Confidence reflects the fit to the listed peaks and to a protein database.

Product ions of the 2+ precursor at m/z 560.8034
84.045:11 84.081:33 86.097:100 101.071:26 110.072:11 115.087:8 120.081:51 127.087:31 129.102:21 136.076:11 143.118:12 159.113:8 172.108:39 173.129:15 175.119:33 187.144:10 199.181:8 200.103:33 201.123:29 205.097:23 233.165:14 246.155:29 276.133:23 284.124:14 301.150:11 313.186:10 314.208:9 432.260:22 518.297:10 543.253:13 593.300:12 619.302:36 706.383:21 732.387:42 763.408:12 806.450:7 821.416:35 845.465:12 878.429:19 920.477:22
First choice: FGALLSEVER
Confidence: 0.99
Mods: none | Molecular formula: C50H81N13O16 | Calculated monoisotopic mass: 1119.5924 Da | Bond coverage: 5 of 9 | Protein's organism: Pseudomonas aeruginosa | Stretches of unproven order: F1-G2, S6-E9
Marked peaks: immonium E-H2O = 84.045, immonium L/I = 86.097, immonium F = 120.081, y1 = 175.119, b2 = 205.097, b3 = 276.133, y5-H2O²⁺ = 301.150, int LLS = 314.208, y5 = 619.302, y6 = 732.387, y7 = 845.465

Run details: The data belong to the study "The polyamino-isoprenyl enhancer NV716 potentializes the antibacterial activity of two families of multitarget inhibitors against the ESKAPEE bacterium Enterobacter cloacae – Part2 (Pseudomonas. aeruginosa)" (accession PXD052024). The sample is from Pseudomonas aeruginosa BWHPSA046. The protein sample was treated with trypsin for digestion. The data come from Q Exactive Plus. Fragment peaks have been charge-reduced to 1+ wherever their charge could be determined.